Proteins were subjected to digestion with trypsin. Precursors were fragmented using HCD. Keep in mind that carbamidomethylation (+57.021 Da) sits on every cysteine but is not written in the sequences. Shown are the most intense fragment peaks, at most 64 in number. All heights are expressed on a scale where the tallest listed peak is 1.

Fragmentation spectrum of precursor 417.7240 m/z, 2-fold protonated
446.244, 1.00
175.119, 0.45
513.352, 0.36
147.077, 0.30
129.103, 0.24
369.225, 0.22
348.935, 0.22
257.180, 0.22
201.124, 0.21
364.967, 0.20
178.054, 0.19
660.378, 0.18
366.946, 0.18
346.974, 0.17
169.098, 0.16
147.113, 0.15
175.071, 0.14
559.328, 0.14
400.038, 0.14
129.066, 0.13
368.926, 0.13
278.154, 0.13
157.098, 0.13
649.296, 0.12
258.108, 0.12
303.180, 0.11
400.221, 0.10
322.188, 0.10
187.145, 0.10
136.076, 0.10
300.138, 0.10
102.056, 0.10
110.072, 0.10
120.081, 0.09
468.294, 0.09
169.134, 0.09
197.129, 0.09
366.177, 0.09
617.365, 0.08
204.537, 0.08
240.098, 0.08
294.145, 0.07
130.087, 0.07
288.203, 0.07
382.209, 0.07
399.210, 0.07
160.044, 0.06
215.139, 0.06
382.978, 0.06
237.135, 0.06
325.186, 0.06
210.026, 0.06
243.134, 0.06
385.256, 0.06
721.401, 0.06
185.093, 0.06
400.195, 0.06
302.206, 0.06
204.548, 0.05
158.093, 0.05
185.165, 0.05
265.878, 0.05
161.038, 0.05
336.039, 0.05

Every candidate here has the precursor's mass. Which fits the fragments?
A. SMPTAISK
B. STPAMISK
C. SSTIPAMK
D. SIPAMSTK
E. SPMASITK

Candidate C.

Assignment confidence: 0.99
Fragment ions: y4 (446.24), a2 (147.08), y1-H2O (129.10), y6 (660.38), y1 (147.11), b2 (175.07), y5 (559.33), y2 (278.15), b3-H2O (258.11), PAM internal (300.14), y1-NH3 (130.09)